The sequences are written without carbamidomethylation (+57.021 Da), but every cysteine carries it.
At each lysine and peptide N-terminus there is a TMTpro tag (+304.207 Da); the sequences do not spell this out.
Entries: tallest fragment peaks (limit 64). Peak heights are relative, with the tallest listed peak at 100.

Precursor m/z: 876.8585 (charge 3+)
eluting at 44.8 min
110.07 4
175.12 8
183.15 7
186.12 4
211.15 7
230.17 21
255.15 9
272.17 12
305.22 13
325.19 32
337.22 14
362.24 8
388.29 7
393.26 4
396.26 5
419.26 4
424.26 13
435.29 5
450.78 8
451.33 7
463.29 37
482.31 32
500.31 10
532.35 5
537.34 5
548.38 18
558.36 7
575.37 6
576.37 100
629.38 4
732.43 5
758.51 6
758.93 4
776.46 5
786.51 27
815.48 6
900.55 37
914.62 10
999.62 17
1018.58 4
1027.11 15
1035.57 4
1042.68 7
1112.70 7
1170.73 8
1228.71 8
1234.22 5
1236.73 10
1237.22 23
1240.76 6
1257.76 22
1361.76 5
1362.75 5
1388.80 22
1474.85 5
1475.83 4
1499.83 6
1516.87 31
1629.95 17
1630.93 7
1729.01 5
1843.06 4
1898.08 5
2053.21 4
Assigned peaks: 175.12 -> y1 +R, 272.17 -> y2 +P, 482.31 -> y4 +PL, 914.62 -> y5 +K, 1042.68 -> y6 +Q, 1170.73 -> y7 +Q, 1257.76 -> y8 +S, 629.38 -> y8(2+), 1388.80 -> y9 +M, 1516.87 -> y10 +Q, 758.93 -> y10(2+), 1629.95 -> y11 +I, 815.48 -> y11(2+), 1729.01 -> y12 +V, 1843.06 -> y13 +N, 2053.21 -> y15 +PL, 1027.11 -> y15(2+), 362.24 -> b1 +G, 463.29 -> b2 +T, 576.37 -> b3 +L, 786.51 -> b5 +PL, 900.55 -> b6 +N, 999.62 -> b7 +V, 1112.70 -> b8 +I, 1240.76 -> b9 +Q, 255.15 -> y2-NH3, 1499.83 -> y10-NH3, 1018.58 -> y15-NH3(2+), 558.36 -> b3-H2O, 435.29 -> a2, 548.38 -> a3, 758.51 -> a5, 183.15 -> internal-LP-CO, 211.15 -> internal-LP, 325.19 -> internal-PLN, 424.26 -> internal-PLNV, 537.34 -> internal-PLNVI, 305.22 -> tag ion
Peptide call: GTLPLNVIQMSQQKPLPR (prob. 0.99)
Molecular formula: C105[13C]14H204N28[15N]4O31S
Mass error: +3.6 ppm
Matched intensity: 76%
Observed mass: 2627.554 Da

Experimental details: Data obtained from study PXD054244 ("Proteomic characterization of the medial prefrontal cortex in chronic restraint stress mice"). This sample is of Mus musculus origin. Experimental condition: material: medial prefrontal cortex. The sample was digested using trypsin. Data were collected on Orbitrap Fusion Lumos.